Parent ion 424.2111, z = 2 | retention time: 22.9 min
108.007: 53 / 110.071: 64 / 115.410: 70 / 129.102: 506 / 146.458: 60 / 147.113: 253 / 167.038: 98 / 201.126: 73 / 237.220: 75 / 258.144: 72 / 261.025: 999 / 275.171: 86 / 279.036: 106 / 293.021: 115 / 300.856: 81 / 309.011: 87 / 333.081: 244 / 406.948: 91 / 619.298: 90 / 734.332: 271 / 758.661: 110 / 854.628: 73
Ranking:
1) IDNETQK (90%)
PTMs: none
Precursor error: -0.8 ppm
Observed mass: 846.408 Da
Labelled peaks: 129.102 -> y1-H2O, 147.113 -> y1, 201.126 -> a2, 258.144 -> y2-NH3, 275.171 -> y2, 619.298 -> y5, 734.332 -> y6

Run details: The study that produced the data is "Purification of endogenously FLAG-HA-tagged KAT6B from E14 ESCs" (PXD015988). Sample species: Mus musculus. Endogenous KAT6B was tagged at its N-terminus with FLAG-HA by CRISPR editing in mouse E14 embryonic stem cells, and KAT6B with its associated proteins was purified from nuclear extract by anti-FLAG affinity purification to identify interaction partners. Three replicate purifications were analysed. Enzyme used for proteolysis: trypsin. The peptide ions were fragmented by HCD; the mass spectrometer was Orbitrap Fusion Lumos.